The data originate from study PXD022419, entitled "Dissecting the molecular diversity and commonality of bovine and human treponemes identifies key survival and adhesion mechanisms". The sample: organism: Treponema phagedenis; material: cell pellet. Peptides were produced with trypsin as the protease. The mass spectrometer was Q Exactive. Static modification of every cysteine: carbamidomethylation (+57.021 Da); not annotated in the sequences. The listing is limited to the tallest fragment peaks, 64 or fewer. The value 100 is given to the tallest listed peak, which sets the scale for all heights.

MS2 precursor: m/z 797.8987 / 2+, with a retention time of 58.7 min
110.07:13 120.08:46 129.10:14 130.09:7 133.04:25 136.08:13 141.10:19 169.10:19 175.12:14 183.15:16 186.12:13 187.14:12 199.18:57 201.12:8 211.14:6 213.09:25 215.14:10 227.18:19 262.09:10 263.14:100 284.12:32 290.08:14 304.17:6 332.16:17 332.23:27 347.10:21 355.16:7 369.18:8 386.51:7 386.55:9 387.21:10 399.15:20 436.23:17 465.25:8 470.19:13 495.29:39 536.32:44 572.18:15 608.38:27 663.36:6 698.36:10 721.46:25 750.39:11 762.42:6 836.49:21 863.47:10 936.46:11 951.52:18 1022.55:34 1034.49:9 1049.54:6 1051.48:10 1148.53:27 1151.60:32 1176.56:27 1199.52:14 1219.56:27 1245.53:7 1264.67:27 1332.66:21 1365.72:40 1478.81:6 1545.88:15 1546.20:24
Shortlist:
1) APDADTVNIHGQLPF | 99%
Modifications: none; Precursor mass error: +2.6 ppm; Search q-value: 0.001; Observed mass: 1593.783 Da; Cleavage: one end was not made by the enzyme
Fragment assignments:
y2 263.14
y6 698.36
b2 169.10
b3 284.12
b4 355.16
b5 470.19
b10 1034.49
b12 1219.56
b13 1332.66
a2 141.10
int. PDAD 399.15
int. IHGQ 436.23
Imm-H 110.07
Imm-F 120.08